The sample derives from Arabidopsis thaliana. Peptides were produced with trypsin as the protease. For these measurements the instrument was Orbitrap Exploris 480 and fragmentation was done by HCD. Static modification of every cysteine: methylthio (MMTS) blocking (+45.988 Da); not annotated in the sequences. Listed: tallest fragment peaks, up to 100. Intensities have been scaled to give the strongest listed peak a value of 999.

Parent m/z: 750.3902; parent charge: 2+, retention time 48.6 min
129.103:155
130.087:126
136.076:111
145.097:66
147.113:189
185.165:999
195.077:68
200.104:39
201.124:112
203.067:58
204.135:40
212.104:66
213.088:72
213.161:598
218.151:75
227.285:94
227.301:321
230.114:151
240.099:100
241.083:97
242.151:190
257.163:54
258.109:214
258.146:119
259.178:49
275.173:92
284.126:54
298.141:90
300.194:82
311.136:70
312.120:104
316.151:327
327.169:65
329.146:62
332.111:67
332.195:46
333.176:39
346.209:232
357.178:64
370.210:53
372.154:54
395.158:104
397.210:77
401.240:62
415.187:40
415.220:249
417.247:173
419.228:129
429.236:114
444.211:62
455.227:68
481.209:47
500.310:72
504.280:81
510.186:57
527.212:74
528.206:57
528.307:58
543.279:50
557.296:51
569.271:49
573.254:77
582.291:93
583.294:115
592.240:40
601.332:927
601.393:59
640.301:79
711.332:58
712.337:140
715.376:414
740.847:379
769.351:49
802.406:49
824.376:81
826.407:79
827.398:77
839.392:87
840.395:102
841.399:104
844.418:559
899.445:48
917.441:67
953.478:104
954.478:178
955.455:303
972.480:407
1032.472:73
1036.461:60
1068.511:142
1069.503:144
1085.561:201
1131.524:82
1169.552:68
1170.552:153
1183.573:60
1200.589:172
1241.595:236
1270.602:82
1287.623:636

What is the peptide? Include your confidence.
VLSDLQENPSAAQK
Certainty: 0.99

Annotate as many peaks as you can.
129.103 is y1-H2O, 130.087 is y1-NH3, 147.113 is y1, 185.165 is a2, 200.104 is internal AQ, 201.124 is internal LS, 203.067 is internal SD, 212.104 is internal NP, 213.161 is b2, 230.114 is internal SAA, 240.099 is internal QE-H2O, 242.151 is internal LQ, 257.163 is y2-H2O, 258.109 is internal QE, 258.146 is y2-NH3, 275.173 is y2, 298.141 is internal LSD-H2O, 300.194 is b3, 316.151 is internal LSD, 327.169 is internal PSAA, 346.209 is y3, 357.178 is internal DLQ, 372.154 is internal QEN, 397.210 is b4-H2O, 415.220 is b4, 417.247 is y4, 429.236 is internal LSDL, 444.211 is internal SDLQ, 455.227 is internal PSAAQ, 500.310 is a5, 504.280 is y5, 528.307 is b5, 543.279 is y10++, 601.332 is y6, 715.376 is y7, 826.407 is y8-H2O, 827.398 is y8-NH3, 844.418 is y8, 899.445 is b8, 955.455 is y9-NH3, 972.480 is y9, 1085.561 is y10, 1183.573 is y11-NH3, 1200.589 is y11, 1270.602 is y12-NH3, 1287.623 is y12

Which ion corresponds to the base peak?
You are looking at a2 at m/z 185.165, which corresponds to the first 2 residues (VL), charge 1+, minus CO.

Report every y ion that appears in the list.
y1, y2, y3, y4, y5, y6, y7, y8, y9, y10, y11 and y12.